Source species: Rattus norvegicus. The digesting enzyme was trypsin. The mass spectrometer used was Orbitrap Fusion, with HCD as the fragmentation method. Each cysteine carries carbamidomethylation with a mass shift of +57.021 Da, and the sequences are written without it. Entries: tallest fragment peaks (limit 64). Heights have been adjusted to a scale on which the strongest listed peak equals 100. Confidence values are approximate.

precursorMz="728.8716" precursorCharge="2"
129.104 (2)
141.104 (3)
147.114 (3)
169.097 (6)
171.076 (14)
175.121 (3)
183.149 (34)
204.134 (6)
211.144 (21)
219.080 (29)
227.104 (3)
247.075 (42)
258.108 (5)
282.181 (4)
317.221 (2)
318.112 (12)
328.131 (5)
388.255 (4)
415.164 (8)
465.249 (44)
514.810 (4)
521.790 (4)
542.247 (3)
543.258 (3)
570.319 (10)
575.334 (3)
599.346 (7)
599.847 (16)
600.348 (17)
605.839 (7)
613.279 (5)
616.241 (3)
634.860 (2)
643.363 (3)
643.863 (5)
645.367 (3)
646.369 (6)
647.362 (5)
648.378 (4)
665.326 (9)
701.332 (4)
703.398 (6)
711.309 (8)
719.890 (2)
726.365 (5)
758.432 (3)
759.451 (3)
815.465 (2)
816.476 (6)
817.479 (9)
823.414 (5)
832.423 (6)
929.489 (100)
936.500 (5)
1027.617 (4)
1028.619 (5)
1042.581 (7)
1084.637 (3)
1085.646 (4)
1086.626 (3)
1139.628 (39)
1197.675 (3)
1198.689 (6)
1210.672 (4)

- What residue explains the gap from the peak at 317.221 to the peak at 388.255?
  A residue mass of 71.037, that of alanine (A), matches the observed gap of 71.034.

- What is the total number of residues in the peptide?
  Number of residues: 14.

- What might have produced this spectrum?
  DMAPLPESEVALGK
How sure: high

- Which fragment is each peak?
  y1 = 147.114 | y2 = 204.134 | y3 = 317.221 | y4 = 388.255 | y7 = 703.398 | y9 = 929.489 | y9++ = 465.249 | y10 = 1042.581 | y10++ = 521.790 | y11 = 1139.628 | y11++ = 570.319 | y12 = 1210.672 | y12++ = 605.839 | b2 = 247.075 | b3 = 318.112 | b4 = 415.164 | y1-H2O = 129.104 | y6-NH3 = 599.346 | a2 = 219.080 | int. AP-CO = 141.104 | int. AP = 169.097 | int. PL-CO = 183.149 | int. PL = 211.144 | int. PE = 227.104 | int. APL = 282.181 | int. PESEV = 542.247 | int. PESEVA = 613.279

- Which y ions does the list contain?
  y1, y2, y3, y4, y7, y9, y10, y11 and y12.

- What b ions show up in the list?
  b2, b3 and b4.

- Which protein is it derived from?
  Microtubule-associated protein 4 (Map4, Q5M7W5), residues 476 to 489.

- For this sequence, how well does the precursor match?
  The calculated m/z comes out at 728.8712, for an error of +0.5 ppm.